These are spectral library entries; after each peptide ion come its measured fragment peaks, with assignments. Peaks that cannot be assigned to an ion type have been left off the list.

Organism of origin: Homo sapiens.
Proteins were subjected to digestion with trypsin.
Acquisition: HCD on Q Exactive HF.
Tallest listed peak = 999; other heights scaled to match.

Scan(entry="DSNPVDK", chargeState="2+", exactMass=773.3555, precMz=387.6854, peaks=[
    (84.081,999,"Imm-K-NH3"),
    (129.102,923,"y1-H2O+"),
    (147.113,483,"y1+"),
    (458.262,441,"y4+"),
    (87.056,377,"Imm-N"),
    (88.040,373,"a1+"),
    (70.066,363,"Imm-P"),
    (175.072,310,"a2+"),
    (262.140,268,"y2+"),
    (130.086,231,"y1-NH3+"),
    (72.081,220,"Imm-V"),
    (572.300,155,"y5+"),
    (203.066,150,"b2+"),
    (312.155,113,"internal-PVD")
])
Reliability: fairly high

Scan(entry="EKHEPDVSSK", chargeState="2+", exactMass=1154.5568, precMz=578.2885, peaks=[
    (129.102,999,"y1-H2O+"),
    (569.280,932,"precursor-H2O++"),
    (632.324,812,"y6+"),
    (449.718,761,"y8++"),
    (240.134,457,"b2-H2O+"),
    (898.425,417,"y8+"),
    (84.081,400,"Imm-K-NH3"),
    (110.072,341,"Imm-H"),
    (147.113,316,"y1+"),
    (761.367,280,"y7+"),
    (420.246,271,"y4+"),
    (506.238,215,"b4-H2O+"),
    (267.109,202,"internal-HE"),
    (258.146,192,"b2+"),
    (743.353,179,"y7-H2O+"),
    (321.177,172,"y3+"),
    (377.195,168,"b3-H2O+"),
    (234.146,168,"y2+"),
    (524.249,156,"b4+"),
    (130.087,137,"y1-NH3+"),
    (513.765,125,"y9++"),
    (395.204,120,"b3+")
])
Reliability: high